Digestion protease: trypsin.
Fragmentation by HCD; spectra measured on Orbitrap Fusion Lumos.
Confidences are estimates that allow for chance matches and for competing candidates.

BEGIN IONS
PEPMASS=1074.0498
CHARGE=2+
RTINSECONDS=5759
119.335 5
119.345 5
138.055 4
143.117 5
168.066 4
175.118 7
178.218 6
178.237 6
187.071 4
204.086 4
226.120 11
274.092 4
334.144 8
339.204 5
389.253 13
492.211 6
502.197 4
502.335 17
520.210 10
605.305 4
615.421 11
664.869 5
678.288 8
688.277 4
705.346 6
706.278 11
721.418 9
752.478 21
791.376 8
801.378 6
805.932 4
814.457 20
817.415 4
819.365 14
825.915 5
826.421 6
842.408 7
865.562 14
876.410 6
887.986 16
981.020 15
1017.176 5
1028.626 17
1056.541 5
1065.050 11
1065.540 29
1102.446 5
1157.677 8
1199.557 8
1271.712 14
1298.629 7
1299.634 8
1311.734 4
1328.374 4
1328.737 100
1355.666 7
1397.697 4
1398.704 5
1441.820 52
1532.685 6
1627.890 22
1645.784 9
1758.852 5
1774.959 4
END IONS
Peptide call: GEGEFWLGNEYLHLLTLR (confident)
Modifications: none
Theoretical neutral mass: 2146.0847 Da
Precursor mass error: +0.1 ppm
Assigned peaks: 1328.737 y11, 1441.820 y12, 1065.540 parent-NH3 2+, 1627.890 y13, 752.478 y6, 814.457 y13 2+, 502.335 y4, 1028.626 y8, 887.986 y14 2+, 981.020 y16 2+, 865.562 y7, 1271.712 y10, 819.365 b7, 389.253 y3, 615.421 y5, 706.278 b6, 1065.050 parent-H2O 2+, 520.210 b5, 1645.784 b14, 721.418 y12 2+, 1157.677 y9, 791.376 a7, 678.288 a6, 175.118 y1, 492.211 a5, 1532.685 b13, 1758.852 b15, 664.869 y11 2+, 1102.446 b10-NH3, 1774.959 y14, 688.277 b6-H2O, 805.932 y13-NH3 2+, 502.197 b5-H2O, 187.071 b2